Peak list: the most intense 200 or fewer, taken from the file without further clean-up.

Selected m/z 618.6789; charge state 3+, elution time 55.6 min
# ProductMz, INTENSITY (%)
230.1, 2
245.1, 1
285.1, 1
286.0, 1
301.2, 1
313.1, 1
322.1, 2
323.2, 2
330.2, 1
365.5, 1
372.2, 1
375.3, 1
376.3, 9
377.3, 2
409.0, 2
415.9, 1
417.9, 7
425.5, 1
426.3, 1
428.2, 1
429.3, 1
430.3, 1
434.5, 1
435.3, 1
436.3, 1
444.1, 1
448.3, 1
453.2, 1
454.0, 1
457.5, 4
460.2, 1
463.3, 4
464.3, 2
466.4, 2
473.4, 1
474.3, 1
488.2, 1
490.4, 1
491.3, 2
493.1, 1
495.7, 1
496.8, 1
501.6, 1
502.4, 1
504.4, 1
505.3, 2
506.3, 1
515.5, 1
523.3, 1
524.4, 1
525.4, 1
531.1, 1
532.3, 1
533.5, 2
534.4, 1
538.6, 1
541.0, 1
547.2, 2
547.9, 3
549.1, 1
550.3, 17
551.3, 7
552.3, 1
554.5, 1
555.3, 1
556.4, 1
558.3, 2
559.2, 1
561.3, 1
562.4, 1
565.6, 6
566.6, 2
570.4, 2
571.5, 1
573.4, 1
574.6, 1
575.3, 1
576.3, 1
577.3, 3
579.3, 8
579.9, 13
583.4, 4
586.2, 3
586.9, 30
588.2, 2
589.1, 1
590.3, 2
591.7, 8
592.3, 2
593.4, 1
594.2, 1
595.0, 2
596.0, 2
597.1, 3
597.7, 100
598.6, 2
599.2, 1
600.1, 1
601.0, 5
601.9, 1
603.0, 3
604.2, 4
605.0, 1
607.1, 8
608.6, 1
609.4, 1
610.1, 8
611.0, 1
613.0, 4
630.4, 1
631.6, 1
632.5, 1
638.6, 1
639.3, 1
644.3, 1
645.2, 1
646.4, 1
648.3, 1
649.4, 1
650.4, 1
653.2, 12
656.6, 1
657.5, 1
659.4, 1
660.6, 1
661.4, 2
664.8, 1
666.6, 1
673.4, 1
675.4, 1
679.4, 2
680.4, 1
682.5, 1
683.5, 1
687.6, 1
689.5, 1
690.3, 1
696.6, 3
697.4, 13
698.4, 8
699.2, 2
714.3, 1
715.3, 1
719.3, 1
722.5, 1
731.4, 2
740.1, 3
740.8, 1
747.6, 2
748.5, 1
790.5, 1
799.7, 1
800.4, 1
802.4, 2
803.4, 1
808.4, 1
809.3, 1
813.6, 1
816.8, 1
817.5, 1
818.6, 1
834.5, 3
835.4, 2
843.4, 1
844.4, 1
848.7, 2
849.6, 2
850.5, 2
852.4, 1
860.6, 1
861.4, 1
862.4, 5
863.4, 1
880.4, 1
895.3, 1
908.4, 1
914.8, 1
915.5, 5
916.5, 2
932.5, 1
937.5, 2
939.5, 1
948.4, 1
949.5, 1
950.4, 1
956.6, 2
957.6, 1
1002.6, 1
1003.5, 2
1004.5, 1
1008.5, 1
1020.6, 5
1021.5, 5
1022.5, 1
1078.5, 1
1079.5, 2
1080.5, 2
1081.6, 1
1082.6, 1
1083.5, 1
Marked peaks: 376.3 (y(1) +K(tmt)); 463.3 (y(2) +S); 550.3 (y(3) +S); 697.4 (y(4) +F); 834.5 (y(5) +H); 1020.6 (b(8)); 579.3 (b(9)(2+) +H); 653.2 (b(10)(2+) +F); 696.6 (b(11)(2+) +S); 464.3 (y(2) 13C); 551.3 (y(3) 13C)
Sequence: (tmt)-M(ox)IISGTTAHFSSK(tmt)
Assignment confidence: almost certain, 99%
Modified residues: a TMT 6/10/11-plex tag on the N-terminus, oxidation on M1 and a TMT 6/10/11-plex tag on K13
Theoretical neutral mass: 1853.0123 Da
Precursor error: +1.4 ppm
Cleavages seen: 5 of 12
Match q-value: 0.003
Protein match: Endoplasmic reticulum aminopeptidase 2 (ERAP2, Q6P179)
Taxon: Homo sapiens
Order taken from the database: M1-A8

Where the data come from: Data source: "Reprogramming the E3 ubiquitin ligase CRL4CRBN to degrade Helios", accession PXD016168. Sample from Homo sapiens. Conditions of this sample: run type: fraction series; strain: Jurkat; material: cells; health: T-cell acute lymphoblastic leukemia cell line; time: 4 hours; tmt channels: vehicle (DMSO) x3, ALV1 1 µM, ALV2 1 µM; fraction: 2. Protein cleavage by trypsin. Instrument: Orbitrap Fusion Lumos, CID. Fragment m/z values are accurate only to about 0.5.